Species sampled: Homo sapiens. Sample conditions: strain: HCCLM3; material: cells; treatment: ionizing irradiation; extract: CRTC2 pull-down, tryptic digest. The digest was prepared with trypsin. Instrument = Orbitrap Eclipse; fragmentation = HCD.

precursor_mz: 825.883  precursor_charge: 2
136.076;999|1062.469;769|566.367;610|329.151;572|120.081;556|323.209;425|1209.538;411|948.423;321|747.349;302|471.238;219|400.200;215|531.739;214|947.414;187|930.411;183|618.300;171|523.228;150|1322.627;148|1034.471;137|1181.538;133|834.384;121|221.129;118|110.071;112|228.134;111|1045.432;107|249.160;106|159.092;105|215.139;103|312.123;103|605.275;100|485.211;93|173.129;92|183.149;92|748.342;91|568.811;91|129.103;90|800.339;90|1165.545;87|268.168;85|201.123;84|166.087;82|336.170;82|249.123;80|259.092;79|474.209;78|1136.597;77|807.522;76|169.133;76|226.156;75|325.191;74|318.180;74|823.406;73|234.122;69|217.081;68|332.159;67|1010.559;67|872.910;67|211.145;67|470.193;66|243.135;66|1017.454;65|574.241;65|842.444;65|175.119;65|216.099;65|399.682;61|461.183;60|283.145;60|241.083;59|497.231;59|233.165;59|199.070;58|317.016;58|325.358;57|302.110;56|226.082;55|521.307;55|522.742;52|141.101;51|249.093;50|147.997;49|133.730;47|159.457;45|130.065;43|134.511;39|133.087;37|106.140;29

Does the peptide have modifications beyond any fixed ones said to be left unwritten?
No modification to report.

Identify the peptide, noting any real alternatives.
YVHAFESNNFIYF (prob. 99%)

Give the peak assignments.
y1 +F 166.087 | y2 +Y 329.151 | b3 +YVH 400.200 | b4 +A 471.238 | b5 +F 618.300 | b6 +E 747.349 | b7 +S 834.384 | b8 +N 948.423 | b9 +N 1062.469 | b9^2 531.739 | b10 +F 1209.538 | b10^2 605.275 | b11 +I 1322.627 | b8-18 930.411 | b9-17 1045.432 | b9-17^2 523.228 | a9 1034.471 | a10 1181.538 | int(ES-18) 199.070 | int(ES) 217.081 | imm(H) 110.071 | imm(F) 120.081 | imm(Y) 136.076

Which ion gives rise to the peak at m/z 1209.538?
The peak at m/z 1209.538 is assigned to b10, which represents the first 10 residues (YVHAFESNNF), charge 1+.

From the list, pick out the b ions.
b3, b4, b5, b6, b7, b8, b9, b10 and b11.